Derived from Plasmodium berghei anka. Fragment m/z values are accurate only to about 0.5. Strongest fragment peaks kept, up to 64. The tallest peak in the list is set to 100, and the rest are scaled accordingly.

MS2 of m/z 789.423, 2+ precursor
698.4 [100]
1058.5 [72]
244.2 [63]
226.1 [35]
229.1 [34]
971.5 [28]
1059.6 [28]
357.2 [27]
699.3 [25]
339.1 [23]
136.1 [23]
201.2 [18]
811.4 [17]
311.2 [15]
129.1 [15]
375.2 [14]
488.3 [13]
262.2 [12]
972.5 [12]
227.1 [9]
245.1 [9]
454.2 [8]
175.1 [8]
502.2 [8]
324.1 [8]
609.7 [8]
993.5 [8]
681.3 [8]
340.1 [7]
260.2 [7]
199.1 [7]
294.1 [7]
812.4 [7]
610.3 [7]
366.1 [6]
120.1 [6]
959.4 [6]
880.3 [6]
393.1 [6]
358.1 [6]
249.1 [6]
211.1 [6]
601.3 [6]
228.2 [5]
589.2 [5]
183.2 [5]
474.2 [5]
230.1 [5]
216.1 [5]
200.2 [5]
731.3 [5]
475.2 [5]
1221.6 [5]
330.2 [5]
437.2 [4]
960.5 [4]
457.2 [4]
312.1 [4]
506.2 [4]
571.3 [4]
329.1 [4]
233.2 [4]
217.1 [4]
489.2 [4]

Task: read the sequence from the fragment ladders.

The precursor sits at m/z 789.423 with charge 2+, so the neutral mass is 1576.831 Da.

y series, C-terminal end first, starting from the mass of water plus a proton (19.018):
y1 175.1: +156.1 = R
y2 262.2: +87.1 = S
y3 375.2: +113.0 = L/I
y4 488.3: +113.1 = L/I
y5 601.3: +113.0 = L/I
y6 698.4: +97.1 = P
y7 811.4: +113.0 = L/I
y8 971.5: +160.1 = C(+57.02)
y9 1058.5: +87.0 = S
y10 1221.6: +163.1 = Y
Mass difference, last y ion to MH+: 356.2 = residues not identified by this step

b ions, from the N-terminus, starting at a proton (1.007):
b2 244.2: +243.2 = a gap (could be D + K/Q, or E + N, or G + W, or R + S, in either order)
b3 357.2: +113.0 = L/I
b(n) 880.3: +523.1 = residues not identified by this step

The steps fix <243.2>LYSC(cam)LPLLLSR, where a mass stands for residues that they leave open. Mass does not tell L from I, so L stands for either.

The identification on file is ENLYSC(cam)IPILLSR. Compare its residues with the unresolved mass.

EN accounts for the 243.2 gap (calc. 243.086).
Total: 1576.828 Da calculated, 1576.831 Da from the precursor.

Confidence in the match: very high, 99%
Explained peaks: y1 +R (175.1); y2 +S (262.2); y3 +L (375.2); y4 +L (488.3); y5 +I (601.3); y6 +P (698.4); y7 +I (811.4); y8 +C(cam) (971.5); y9 +S (1058.5); y10 +Y (1221.6); b2 +EN (244.2); b3 +L (357.2); b7 (880.3); y6-NH3 (681.3); b2-H2O (226.1); b3-H2O (339.1); b4-H2O (502.2); b5-H2O (589.2); b8-H2O (959.4); a2 (216.1); a3 (329.1); immonium Y (136.1); y4 13C (489.2); y6 13C (699.3); y7 13C (812.4); y8 13C (972.5); y9 13C (1059.6)